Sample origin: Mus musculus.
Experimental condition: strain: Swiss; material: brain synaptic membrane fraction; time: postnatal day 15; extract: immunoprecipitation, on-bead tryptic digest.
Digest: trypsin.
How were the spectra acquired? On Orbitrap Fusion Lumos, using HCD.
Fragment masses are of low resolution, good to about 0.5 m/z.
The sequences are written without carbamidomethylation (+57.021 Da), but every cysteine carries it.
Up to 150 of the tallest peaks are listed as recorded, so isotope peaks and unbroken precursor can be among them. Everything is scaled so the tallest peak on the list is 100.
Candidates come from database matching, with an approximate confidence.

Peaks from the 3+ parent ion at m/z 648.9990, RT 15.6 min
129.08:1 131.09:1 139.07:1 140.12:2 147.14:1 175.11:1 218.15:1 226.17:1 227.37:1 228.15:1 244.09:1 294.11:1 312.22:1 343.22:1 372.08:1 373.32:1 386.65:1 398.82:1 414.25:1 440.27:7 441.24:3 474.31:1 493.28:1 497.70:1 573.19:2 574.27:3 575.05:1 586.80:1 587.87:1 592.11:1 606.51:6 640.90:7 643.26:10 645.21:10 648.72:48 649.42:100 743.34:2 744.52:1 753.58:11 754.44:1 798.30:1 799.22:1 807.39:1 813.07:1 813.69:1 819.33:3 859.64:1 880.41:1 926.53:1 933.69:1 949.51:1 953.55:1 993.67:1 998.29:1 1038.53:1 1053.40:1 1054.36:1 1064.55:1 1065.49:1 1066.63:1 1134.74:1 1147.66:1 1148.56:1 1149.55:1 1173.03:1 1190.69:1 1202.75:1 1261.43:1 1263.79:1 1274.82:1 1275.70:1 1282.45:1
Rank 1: ARDTEPKPGLHGMDHRK (very strong, 99%)
Mods: none
Molecular formula: C81H133N29O25S
Mass error: +0.2 ppm
Intensity explained: 18%
Precursor neutral mass: 1943.975 Da
Labelled peaks: 129.08 = y1-H2O, 147.14 = y1, 343.22 = b3, 372.08 = y6(2+), 440.27 = y3, 497.70 = y8(2+), 573.19 = b5, 574.27 = y10(2+), 643.26 = parent-H2O(3+), 743.34 = y6, 753.58 = b14(2+), 798.30 = b7, 799.22 = b7+i, 813.07 = b15-H2O(2+), 859.64 = y15(2+), 880.41 = y7, 1065.49 = b10, 1066.63 = b10+i, 1147.66 = y10